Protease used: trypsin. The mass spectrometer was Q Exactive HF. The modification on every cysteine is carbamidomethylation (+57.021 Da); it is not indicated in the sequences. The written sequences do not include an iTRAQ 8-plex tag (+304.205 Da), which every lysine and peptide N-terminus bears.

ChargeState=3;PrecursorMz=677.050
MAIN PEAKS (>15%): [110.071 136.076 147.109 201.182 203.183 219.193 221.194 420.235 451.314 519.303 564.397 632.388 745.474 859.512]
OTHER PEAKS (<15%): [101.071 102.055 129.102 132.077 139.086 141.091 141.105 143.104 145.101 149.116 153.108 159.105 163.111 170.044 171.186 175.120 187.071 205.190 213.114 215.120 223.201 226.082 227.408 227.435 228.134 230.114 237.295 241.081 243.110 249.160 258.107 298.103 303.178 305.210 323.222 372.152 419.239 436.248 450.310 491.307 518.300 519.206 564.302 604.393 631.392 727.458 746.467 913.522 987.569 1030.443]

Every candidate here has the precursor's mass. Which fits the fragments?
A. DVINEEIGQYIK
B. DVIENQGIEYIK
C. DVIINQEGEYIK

C fits best. The b and y ions that match come to 6 for A, 6 for B and 10 for C.

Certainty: almost certain
Labelled peaks: y1 at 451.314; y2 at 564.397; y3 at 727.458; y5 at 913.522; b1 at 420.235; b2 at 519.303; b3 at 632.388; b4 at 745.474; b5 at 859.512; b6 at 987.569; a2 at 491.307; a3 at 604.393; internal EG at 187.071; internal IN at 228.134; internal QE-CO at 230.114; internal QE at 258.107; immonium Q at 101.071; immonium E at 102.055; immonium Y at 136.076; cleaved tag at 305.210